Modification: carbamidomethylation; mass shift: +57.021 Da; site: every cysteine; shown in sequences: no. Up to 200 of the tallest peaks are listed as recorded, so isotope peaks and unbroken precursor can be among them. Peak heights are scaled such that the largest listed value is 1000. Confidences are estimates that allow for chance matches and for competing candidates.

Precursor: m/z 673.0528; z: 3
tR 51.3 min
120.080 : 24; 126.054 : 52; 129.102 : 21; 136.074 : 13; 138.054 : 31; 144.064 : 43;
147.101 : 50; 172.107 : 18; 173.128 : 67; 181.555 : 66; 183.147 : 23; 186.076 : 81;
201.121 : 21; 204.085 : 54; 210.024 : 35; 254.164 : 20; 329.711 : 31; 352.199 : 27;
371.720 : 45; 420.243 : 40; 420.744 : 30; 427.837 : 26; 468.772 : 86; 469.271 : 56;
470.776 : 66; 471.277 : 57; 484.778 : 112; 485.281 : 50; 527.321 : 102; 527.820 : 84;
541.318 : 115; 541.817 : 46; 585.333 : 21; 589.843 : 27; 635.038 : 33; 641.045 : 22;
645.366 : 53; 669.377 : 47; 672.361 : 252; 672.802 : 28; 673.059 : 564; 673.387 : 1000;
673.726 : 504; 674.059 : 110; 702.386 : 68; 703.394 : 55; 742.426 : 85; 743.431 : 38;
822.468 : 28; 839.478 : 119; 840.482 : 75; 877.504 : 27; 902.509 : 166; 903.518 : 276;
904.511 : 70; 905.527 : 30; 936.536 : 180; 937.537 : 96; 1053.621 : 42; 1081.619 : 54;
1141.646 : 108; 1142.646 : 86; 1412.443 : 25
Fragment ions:
y5: 645.366
y6: 742.426
y6++: 371.720
y7: 839.478
y7++: 420.243
y8: 936.536
y8++: 468.772
b8++: 484.778
b9: 1081.619
b9++: 541.318
b10++: 589.843
y2-H2O: 254.164
b5-NH3: 669.377
b7-H2O: 822.468
prec+++: 673.059
imm(Y): 136.074
y7++ iso1: 420.744
y8++ iso1: 469.271
b8++ iso1: 485.281
b9++ iso1: 541.817
y6 iso1: 743.431
y7 iso1: 840.482
y8 iso1: 937.537
Peptide call: RRPYLPGQLPPPPLYRP
Conf.: very likely
Elemental formula: C96H149N27O21; Explained intensity: 34%; Bonds covered: 5 of 16; Neutral mass: 2016.137 Da

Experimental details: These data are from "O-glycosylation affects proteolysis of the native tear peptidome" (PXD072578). Sample organism: Homo sapiens. Sample conditions: material: tear fluid; extract: endogenous peptides (10 kDa filtrate). No protease was used to prepare these peptides. Spectra from Orbitrap Eclipse, fragmentation method HCD.